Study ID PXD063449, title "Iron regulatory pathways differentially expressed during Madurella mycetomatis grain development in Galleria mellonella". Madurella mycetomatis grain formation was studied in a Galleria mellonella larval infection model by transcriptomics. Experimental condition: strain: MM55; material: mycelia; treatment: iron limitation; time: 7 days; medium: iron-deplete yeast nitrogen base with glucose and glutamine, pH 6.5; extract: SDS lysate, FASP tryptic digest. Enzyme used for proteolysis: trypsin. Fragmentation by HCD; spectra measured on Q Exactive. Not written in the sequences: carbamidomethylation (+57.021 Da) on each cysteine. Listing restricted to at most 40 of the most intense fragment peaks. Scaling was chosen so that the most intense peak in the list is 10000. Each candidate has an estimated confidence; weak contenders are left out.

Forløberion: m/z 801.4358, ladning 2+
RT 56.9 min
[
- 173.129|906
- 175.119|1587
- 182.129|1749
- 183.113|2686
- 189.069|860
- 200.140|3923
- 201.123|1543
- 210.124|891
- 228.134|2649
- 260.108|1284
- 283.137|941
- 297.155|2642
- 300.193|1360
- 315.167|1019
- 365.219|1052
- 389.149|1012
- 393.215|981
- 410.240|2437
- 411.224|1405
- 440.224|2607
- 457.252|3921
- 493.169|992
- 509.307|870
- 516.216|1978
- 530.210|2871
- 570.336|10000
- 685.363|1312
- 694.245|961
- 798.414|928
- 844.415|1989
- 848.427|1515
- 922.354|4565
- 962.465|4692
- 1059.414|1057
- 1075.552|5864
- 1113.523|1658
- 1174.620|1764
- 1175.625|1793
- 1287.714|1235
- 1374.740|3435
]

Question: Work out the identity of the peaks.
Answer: 173.129 -> internal SL-CO, 175.119 -> y1, 183.113 -> internal SL-H2O, 200.140 -> a2, 201.123 -> internal SL, 210.124 -> b2-H2O, 228.134 -> b2, 297.155 -> b3-H2O, 300.193 -> internal VSL, 315.167 -> b3, 410.240 -> b4-H2O, 411.224 -> b4-NH3, 440.224 -> y4-NH3, 457.252 -> y4, 509.307 -> b5-H2O, 570.336 -> y5, 685.363 -> y6, 848.427 -> y7, 962.465 -> y8, 1075.552 -> y9, 1174.620 -> y10, 1175.625 -> y10 iso1, 1287.714 -> y11, 1374.740 -> y12

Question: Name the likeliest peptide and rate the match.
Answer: QVSLVINYDLPANR
Match confidence: 99%